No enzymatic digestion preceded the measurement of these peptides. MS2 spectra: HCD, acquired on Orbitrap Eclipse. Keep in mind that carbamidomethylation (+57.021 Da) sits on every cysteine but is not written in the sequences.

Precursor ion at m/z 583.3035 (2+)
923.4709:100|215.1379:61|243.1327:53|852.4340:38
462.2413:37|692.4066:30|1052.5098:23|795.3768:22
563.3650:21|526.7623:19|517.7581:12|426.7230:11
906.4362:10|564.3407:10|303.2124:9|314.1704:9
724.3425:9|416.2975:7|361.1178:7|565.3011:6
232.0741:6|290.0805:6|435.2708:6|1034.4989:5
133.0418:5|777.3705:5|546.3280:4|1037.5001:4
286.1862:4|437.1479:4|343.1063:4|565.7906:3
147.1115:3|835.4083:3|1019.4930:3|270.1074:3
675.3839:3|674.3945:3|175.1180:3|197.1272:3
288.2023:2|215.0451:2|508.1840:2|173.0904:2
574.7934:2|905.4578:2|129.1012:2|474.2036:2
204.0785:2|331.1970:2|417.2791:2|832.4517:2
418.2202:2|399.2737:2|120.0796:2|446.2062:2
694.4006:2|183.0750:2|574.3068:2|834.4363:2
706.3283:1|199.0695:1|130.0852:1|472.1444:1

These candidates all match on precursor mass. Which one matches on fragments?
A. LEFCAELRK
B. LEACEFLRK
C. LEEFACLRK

LEACEFLRK, option B.

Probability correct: 99%
Peak identities: imm(F) 120.0796; y1-H2O 129.1012; y1-NH3 130.0852; imm(C(cam)) 133.0418; y1 147.1115; int AC-CO 204.0785; a2 215.1379; int AC 232.0741; b2 243.1327; y2-NH3 286.1862; int CE 290.0805; y2 303.2124; b3 314.1704; int EAC-H2O 343.1063; int EAC 361.1178; y3-NH3 399.2737; y3 416.2975; y6 2+ 426.7230; int CEF 437.1479; a4 446.2062; y7 2+ 462.2413; b4 474.2036; int ACEF 508.1840; y8-H2O 2+ 517.7581; y8 2+ 526.7623; y4 563.3650; precursor-NH3 2+ 574.7934; y5-H2O 674.3945; y5-NH3 675.3839; y5 692.4066; y6-H2O 834.4363; y6-NH3 835.4083; y6 852.4340; y7-H2O 905.4578; y7-NH3 906.4362; y7 923.4709; b8 1019.4930; y8-H2O 1034.4989; y8 1052.5098